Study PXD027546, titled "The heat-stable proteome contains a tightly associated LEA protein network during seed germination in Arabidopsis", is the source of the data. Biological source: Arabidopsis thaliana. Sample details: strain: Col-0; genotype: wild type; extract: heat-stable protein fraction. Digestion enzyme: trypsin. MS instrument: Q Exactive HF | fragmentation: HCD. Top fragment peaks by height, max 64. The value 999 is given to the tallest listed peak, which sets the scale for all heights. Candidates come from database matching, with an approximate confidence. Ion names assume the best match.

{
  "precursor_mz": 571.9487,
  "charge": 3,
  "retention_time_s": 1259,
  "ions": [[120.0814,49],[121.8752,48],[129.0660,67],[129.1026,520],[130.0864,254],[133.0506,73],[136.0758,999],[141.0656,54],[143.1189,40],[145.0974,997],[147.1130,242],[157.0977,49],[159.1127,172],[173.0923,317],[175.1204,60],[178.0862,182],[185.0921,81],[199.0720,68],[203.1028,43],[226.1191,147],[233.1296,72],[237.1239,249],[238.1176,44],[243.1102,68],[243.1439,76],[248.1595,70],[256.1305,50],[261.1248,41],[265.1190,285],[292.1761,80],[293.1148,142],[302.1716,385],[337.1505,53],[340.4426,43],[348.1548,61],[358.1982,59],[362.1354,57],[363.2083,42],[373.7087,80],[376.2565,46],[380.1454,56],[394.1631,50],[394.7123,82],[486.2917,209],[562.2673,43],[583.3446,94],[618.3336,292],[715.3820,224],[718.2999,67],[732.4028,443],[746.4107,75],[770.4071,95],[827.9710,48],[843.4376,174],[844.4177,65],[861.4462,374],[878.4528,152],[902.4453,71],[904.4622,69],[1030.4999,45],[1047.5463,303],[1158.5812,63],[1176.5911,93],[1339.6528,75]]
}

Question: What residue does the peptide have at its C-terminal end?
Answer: That is lysine (K).

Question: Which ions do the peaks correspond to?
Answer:
136.08	Imm-Y
145.10	a2
129.10	y1-H2O
732.40	y7
861.45	y8
173.09	b2
1047.55	y10
265.12	TY internal
130.09	y1-NH3
237.12	TY-CO internal
147.11	y1
715.38	y7-NH3
843.44	y8-H2O
293.11	YE internal
1176.59	y11
185.09	TT-H2O internal
243.14	NK internal
1339.65	y12
248.16	y2
243.11	QN internal
844.42	y8-NH3
1158.58	y11-H2O
362.14	YES-H2O internal
380.15	YES internal
256.13	b3-H2O
394.16	TYE internal
376.26	y3
203.10	TT internal

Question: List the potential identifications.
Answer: TATTYESVEGGQNKTK
Estimated probability: 99%

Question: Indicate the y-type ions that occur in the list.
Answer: y1, y2, y3, y7, y8, y10, y11 and y12.

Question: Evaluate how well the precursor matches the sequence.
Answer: m/z (calc) = 571.9478; error = +1.5 ppm.

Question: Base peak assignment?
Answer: m/z 136.0758: Imm-Y, the immonium ion of tyrosine.

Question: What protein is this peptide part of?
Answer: (thale cress) hypothetical protein (At2g21820, A0A654EUY9), residues 14 to 29 (other genes whose proteins hold it: 1).